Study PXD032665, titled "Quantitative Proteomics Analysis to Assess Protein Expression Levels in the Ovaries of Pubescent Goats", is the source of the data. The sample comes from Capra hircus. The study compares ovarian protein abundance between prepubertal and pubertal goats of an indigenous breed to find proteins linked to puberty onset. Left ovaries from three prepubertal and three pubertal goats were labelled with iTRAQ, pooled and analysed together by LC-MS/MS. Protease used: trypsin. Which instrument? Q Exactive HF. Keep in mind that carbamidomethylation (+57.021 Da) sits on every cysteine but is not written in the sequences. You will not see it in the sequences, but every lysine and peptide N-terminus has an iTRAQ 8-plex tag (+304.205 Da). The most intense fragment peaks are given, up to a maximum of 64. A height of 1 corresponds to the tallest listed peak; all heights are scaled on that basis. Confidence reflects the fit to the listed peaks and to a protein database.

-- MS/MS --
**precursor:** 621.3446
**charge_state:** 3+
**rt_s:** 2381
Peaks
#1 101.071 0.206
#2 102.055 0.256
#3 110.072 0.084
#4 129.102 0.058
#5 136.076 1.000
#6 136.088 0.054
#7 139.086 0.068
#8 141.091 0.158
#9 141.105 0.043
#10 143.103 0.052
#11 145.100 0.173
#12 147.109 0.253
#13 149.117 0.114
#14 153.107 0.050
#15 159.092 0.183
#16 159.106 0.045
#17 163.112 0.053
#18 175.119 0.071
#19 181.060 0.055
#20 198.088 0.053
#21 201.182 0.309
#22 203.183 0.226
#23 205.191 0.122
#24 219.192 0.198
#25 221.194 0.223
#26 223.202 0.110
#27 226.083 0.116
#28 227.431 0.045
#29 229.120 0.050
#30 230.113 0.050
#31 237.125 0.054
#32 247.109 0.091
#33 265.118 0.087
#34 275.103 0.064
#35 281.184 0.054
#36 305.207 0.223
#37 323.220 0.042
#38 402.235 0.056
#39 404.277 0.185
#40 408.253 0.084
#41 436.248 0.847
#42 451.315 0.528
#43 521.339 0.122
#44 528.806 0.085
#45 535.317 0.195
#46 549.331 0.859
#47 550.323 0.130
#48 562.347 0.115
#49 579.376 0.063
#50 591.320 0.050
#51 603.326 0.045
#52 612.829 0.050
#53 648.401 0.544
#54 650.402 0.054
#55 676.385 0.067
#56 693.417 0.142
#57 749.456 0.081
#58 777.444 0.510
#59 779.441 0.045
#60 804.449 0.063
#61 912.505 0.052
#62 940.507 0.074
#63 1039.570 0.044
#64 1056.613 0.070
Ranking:
#1 MLVEYTQNQK (confidence 99%)
Modifications: only the fixed ones | Monoisotopic mass: 1861.0229 Da | Precursor mass error: -5.9 ppm | Backbone bonds with an ion: 8 of 9 | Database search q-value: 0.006 | Precursor neutral mass: 1861.012 Da | Residues whose order the peaks leave open: T6-Q7
Peak assignments:
immonium Q	101.071
immonium E	102.055
immonium Y	136.076
internal TQ	230.113
internal YT-18	247.109
internal YT	265.118
a1	408.253
b1	436.248
y1	451.315
a2	521.339
b2	549.331
y2-17	562.347
y2	579.376
b3	648.401
y3-17	676.385
y3	693.417
b4	777.444
y4-17	804.449
a5	912.505
b5	940.507